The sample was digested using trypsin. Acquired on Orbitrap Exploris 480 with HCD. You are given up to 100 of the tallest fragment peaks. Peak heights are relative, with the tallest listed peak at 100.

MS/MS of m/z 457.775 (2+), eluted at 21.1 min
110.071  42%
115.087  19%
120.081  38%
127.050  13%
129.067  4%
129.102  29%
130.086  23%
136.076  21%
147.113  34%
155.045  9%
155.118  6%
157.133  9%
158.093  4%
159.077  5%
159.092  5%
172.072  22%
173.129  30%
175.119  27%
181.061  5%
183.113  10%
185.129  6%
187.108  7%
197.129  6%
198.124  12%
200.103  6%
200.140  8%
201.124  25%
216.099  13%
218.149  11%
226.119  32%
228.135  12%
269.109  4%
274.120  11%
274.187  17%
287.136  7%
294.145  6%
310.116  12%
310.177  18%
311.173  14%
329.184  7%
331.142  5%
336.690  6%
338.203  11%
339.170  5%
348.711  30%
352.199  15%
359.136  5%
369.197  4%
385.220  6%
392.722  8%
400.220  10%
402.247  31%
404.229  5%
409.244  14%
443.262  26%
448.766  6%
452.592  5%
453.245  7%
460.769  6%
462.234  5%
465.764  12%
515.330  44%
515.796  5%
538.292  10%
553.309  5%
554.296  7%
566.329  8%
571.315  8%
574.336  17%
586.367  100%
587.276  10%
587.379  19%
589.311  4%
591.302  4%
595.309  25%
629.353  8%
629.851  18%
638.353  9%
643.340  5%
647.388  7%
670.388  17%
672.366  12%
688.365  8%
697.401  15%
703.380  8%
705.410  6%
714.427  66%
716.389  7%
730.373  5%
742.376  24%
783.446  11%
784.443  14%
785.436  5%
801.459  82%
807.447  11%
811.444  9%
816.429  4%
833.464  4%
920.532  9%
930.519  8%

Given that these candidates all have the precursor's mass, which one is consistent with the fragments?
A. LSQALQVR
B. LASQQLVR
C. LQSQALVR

A

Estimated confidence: firm, 99%
Assigned peaks: y1-NH3+ (158.09); a2+ (173.13); y1+ (175.12); b2-H2O+ (183.11); b2+ (201.12); y2+ (274.19); internal SQA (287.14); b3-H2O+ (311.17); b3+ (329.18); y3-NH3+ (385.22); y7-NH3++ (392.72); b4+ (400.22); y3+ (402.25); parent-H2O++ (448.77); y4+ (515.33); y5+ (586.37); y6-NH3+ (697.40); y6+ (714.43); y7-H2O+ (783.45); y7+ (801.46)